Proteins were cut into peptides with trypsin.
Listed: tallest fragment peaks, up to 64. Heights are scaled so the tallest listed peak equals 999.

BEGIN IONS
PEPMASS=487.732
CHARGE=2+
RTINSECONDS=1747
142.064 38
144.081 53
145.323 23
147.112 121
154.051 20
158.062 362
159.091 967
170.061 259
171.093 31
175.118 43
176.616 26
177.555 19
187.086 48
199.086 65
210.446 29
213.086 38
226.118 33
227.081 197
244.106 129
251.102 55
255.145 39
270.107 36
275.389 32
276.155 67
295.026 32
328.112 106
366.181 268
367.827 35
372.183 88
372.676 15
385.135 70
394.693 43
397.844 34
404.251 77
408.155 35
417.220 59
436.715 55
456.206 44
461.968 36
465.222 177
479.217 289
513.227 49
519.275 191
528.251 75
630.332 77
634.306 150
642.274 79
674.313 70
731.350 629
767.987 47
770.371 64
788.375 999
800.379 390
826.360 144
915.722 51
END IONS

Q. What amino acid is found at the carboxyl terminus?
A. Lysine (K).

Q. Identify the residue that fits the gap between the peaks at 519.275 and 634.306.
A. A gap of 115.031 fits aspartate (D), residue mass 115.027.

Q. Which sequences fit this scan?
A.
- WGPDDKEK (confidence 99%)

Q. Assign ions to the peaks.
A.
147.112 y1
159.091 imm W
213.086 internal PD
244.106 b2
270.107 internal GPD
276.155 y2
328.112 internal PDD
366.181 y6^2
385.135 internal GPDD
394.693 y7^2
404.251 y3
456.206 internal PDDK
479.217 p-NH3^2
519.275 y4
634.306 y5
731.350 y6
770.371 y7-H2O
788.375 y7

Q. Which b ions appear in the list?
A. b2.